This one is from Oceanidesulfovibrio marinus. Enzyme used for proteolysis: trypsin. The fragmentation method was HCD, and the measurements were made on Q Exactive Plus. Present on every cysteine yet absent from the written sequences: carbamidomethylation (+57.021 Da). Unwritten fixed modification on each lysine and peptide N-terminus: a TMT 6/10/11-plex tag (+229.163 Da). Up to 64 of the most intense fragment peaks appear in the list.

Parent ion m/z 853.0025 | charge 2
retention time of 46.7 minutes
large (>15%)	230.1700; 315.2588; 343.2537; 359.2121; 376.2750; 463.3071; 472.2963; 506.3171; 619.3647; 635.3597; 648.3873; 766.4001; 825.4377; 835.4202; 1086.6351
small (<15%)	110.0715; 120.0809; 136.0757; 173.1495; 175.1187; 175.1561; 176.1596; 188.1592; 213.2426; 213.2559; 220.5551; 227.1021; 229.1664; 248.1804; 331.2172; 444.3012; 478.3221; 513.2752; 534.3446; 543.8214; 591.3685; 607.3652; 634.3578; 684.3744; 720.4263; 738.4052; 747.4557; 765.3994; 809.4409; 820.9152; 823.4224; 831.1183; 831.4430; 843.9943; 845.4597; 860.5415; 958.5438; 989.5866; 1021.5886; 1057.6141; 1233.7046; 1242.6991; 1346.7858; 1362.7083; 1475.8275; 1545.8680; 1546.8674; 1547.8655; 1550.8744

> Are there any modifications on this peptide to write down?
No, none.

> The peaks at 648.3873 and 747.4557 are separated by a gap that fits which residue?
For a gap of 99.0684, the match is valine (V), with residue mass 99.0684.

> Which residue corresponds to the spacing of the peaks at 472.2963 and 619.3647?
A residue mass of 147.0684, that of phenylalanine (F), matches the observed gap of 147.0684.

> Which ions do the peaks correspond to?
376.2750 -> y1 +K, 463.3071 -> y2 +S, 591.3685 -> y3 +Q, 648.3873 -> y4 +G, 747.4557 -> y5 +V, 860.5415 -> y6 +I, 989.5866 -> y7 +E, 1086.6351 -> y8 +P, 543.8214 -> y8^2, 1233.7046 -> y9 +F, 1346.7858 -> y10 +L, 359.2121 -> b1 +E, 472.2963 -> b2 +L, 619.3647 -> b3 +F, 845.4597 -> b5 +PE, 958.5438 -> b6 +I, 1057.6141 -> b7 +V, 1242.6991 -> b9 +GQ, 331.2172 -> a1, 444.3012 -> a2, 843.9943 -> prec-H2O^2, 227.1021 -> int(PE), 120.0809 -> immonium F, 230.1700 -> intact tag

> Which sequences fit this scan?
ELFPEIVGQSK [0.99]

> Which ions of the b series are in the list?
b1, b2, b3, b5, b6, b7 and b9.